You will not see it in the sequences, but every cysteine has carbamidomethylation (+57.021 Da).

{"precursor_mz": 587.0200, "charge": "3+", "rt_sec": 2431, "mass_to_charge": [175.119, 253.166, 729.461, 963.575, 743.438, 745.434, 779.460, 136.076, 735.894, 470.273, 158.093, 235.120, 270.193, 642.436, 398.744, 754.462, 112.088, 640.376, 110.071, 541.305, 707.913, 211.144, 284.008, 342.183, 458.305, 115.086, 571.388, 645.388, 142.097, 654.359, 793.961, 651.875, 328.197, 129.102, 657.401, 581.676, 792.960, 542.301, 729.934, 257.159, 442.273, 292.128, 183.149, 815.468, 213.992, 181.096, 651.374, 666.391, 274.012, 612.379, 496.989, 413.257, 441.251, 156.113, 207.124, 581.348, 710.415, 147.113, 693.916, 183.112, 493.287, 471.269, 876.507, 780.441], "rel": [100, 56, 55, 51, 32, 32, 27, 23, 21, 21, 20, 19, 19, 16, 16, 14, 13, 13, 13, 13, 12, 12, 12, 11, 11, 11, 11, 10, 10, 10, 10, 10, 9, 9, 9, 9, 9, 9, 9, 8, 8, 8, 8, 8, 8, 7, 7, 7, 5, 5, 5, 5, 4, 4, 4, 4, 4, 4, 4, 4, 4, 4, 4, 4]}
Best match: LRAEAVRPHSALLAVR - near certain, 99%
Modifications: none | Calculated mass: 1758.0377 Da | Precursor error: +0.3 ppm | Share of listed intensity explained: 69% | Cleavages seen: 12 of 15 | Protein: Metal transporter CNNM3 (CNNM3, Q8NE01) | Organism: Homo sapiens | Residues the ladder does not order: L1-R2, A3-E4, P8-H9
Peak identities: [(175.119, "y1"), (458.305, "y4"), (571.388, "y5"), (642.436, "y6"), (729.461, "y7"), (963.575, "y9"), (645.388, "y12 2+"), (745.434, "y14 2+"), (270.193, "b2"), (470.273, "b4"), (541.305, "b5"), (640.376, "b6"), (398.744, "b7 2+"), (651.374, "b12 2+"), (707.913, "b13 2+"), (743.438, "b14 2+"), (792.960, "b15 2+"), (158.093, "y1-NH3"), (257.159, "y2-NH3"), (328.197, "y3-NH3"), (253.166, "b2-NH3"), (779.460, "b7-NH3"), (876.507, "b8-NH3"), (612.379, "a6"), (581.348, "p-NH3 3+"), (207.124, "int PH-CO"), (235.120, "int PH"), (110.071, "imm. H"), (112.088, "imm. R-NH3"), (651.875, "b12 2+ M+1")]

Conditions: The sample comes from Homo sapiens. Enzymatic digestion was performed using trypsin. Ion dissociation was performed by HCD.